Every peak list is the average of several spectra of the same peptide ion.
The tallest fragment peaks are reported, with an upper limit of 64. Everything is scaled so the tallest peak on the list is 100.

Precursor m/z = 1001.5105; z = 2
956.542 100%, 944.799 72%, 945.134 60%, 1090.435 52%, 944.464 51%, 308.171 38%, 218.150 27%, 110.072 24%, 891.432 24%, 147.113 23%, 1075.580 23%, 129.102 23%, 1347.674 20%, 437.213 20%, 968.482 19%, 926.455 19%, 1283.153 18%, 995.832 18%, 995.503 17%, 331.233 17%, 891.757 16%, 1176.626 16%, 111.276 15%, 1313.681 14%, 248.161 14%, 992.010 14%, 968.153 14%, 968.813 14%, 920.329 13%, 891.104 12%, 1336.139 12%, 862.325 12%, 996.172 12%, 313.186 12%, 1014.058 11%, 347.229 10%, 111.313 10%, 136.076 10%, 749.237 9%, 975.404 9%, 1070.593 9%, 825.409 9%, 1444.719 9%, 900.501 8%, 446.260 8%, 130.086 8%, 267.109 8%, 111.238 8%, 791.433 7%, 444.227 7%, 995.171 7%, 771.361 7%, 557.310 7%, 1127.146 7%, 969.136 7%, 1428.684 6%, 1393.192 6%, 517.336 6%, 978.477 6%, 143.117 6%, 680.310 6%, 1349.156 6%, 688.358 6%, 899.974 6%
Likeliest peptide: LAQMLMHTPFN(+0.98)AEGIVTK
ID confidence: high
Modified residues: deamidation on N11
Elemental formula: C89H144N22O26S2
Explained intensity: 16%
Species: Escherichia coli
Residues the ladder does not order: L1-Q3, P9-E13, G14-I15
Peak annotations: immonium H at 110.07; y1-H2O at 129.10; y1-NH3 at 130.09; y1 at 147.11; y2 at 248.16; b3 at 313.19; y3 at 347.23; b4 at 444.23; y5 at 517.34; b5 at 557.31; b6 at 688.36; b7 at 825.41; b8 at 926.46; y13-NH3 at 1428.68

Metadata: The sample was taken from Escherichia coli. Fragmentation = HCD.